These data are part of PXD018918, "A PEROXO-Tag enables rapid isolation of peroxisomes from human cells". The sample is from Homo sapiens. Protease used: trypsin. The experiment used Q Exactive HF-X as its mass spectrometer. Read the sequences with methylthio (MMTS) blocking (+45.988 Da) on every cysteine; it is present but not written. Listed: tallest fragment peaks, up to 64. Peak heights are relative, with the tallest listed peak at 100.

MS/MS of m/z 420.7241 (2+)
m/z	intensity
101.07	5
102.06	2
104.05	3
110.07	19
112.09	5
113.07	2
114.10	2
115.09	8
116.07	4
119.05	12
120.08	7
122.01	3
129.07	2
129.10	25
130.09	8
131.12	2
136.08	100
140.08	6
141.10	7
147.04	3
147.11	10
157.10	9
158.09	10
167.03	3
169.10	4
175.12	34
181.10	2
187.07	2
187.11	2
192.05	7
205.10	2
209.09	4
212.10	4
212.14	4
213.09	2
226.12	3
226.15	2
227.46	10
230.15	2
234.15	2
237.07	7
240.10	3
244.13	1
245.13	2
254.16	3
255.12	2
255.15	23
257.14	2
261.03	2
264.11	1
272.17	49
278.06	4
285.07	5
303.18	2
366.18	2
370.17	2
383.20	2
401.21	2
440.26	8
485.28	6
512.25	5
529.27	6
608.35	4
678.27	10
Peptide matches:
1. TMPAPAPR 0.75
Neutral mass: 839.434 Da
What each peak is: 175.12 y1; 272.17 y2; 440.26 y4; 608.35 y6; 158.09 y1-NH3; 254.16 y2-H2O; 255.15 y2-NH3; 205.10 a2; 104.05 immonium M; 112.09 immonium R-NH3